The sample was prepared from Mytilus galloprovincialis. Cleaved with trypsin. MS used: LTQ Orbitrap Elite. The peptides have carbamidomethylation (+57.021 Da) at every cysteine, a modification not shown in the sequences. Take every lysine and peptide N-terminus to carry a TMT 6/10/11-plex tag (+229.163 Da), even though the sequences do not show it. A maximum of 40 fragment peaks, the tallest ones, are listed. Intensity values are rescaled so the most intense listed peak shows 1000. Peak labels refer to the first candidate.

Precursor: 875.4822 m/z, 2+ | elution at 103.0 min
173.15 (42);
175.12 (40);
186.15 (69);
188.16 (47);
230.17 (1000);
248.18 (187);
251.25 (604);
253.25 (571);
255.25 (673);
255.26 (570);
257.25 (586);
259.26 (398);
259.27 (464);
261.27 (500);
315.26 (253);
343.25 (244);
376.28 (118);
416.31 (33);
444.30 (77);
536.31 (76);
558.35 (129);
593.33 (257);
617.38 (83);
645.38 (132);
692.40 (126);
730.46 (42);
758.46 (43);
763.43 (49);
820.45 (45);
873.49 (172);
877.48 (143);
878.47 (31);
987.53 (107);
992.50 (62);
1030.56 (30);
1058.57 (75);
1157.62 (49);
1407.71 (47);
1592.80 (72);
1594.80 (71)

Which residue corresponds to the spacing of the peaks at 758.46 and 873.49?
With a residue mass of 115.03, aspartate (D) matches the gap of 115.03.

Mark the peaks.
230.17,cleaved tag
593.33,y3
315.26,a1
343.25,b1
873.49,b6
877.48,y7
645.38,b4
558.35,b3
692.40,y4
376.28,y1
987.53,b8
617.38,a4
444.30,b2
536.31,y2
1058.57,b9
992.50,y8
763.43,y5
1407.71,y12
820.45,y6
758.46,b5
730.46,a5
416.31,a2

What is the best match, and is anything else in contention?
1. ITNSLDGGAVGCK - very high

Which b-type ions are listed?
b1, b2, b3, b4, b5, b6, b8 and b9.

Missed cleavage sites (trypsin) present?
Missed sites: 0.

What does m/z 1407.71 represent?
Ion: y12. m/z: 1407.71. Corresponds to the last 12 residues (TNSLDGGAVGCK), charge 1+.

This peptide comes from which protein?
MRH domain-containing protein (MGAL_10B020092, A0A8B6GV17), residues 352 to 364.